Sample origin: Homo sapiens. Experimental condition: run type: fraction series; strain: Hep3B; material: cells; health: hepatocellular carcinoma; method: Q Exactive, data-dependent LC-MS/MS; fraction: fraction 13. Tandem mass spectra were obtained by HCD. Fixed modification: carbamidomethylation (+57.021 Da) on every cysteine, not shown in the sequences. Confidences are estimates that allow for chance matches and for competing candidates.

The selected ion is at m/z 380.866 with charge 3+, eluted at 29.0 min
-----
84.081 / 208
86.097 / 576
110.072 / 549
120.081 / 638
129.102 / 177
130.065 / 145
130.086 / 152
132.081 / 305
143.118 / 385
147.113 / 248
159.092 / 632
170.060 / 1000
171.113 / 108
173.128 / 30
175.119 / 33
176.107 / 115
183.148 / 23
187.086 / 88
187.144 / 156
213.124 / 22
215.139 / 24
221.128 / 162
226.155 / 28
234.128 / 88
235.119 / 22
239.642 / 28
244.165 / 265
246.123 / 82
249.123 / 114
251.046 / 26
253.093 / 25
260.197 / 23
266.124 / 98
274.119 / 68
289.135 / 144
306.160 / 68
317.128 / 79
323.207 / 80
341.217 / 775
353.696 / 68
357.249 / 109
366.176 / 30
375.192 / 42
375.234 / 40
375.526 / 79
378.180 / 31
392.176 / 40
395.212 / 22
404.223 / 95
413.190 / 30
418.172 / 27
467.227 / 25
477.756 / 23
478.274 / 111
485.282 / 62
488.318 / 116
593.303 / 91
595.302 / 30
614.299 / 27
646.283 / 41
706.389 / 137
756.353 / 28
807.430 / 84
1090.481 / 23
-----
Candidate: WFTLDHPPK
Confidence: near certain
Calculated monoisotopic mass: 1139.5764 Da; Taxon: Homo sapiens; Order not fixed by the main ion series: none
Fragment ions:
imm K-NH3	84.081
imm L/I	86.097
imm H	110.072
imm F	120.081
y1-H2O	129.102
y1-NH3	130.086
y1	147.113
imm W	159.092
y3++	171.113
internal-TL-CO	187.144
internal-TL	215.139
internal-FT-CO	221.128
y2-H2O	226.155
internal-HP	235.119
y4++	239.642
y2	244.165
internal-FT	249.123
internal-DH	253.093
a2	306.160
y3-H2O	323.207
y3	341.217
y6++	353.696
internal-LDH	366.176
precursor-NH3+++	375.192
y7-H2O++	395.212
y7++	404.223
internal-TLDH	467.227
y8++	477.756
y4	478.274
y5	593.303
y6	706.389
y7	807.430